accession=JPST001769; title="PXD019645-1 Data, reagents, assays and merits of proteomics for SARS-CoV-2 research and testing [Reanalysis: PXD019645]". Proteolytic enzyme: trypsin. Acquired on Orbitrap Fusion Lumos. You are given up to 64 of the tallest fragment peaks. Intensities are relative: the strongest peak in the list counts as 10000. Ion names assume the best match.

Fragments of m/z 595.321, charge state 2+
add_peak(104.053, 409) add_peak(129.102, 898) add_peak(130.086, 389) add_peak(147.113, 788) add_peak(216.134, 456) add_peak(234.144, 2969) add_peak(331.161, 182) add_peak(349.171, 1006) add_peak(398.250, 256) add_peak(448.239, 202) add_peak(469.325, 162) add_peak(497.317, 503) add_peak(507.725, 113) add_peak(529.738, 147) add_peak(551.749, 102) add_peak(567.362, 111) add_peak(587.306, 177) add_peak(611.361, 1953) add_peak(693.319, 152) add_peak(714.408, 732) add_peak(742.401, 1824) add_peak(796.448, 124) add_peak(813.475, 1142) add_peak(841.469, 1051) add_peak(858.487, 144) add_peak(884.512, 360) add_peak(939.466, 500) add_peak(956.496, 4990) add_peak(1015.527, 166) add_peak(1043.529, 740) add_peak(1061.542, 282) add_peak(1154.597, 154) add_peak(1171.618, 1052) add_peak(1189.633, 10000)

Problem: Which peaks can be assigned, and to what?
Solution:
  104.053 immonium M
  129.102 y1-H2O
  130.086 y1-NH3
  147.113 y1
  216.134 y2-H2O
  234.144 y2
  331.161 y3-H2O
  349.171 y3
  398.250 b4
  448.239 y4
  469.325 a5
  497.317 b5
  611.361 b6
  693.319 y6
  714.408 a7
  742.401 b7
  813.475 a8
  841.469 b8
  939.466 b9-NH3
  956.496 b9
  1015.527 y10-H2O
  1043.529 b10
  1189.633 p

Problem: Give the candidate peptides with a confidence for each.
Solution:
  RGLAVNMVDSK: 99%

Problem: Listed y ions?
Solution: y1, y2, y3, y4 and y6.

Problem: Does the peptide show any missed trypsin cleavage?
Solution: Yes; the enzyme missed 1, after R1.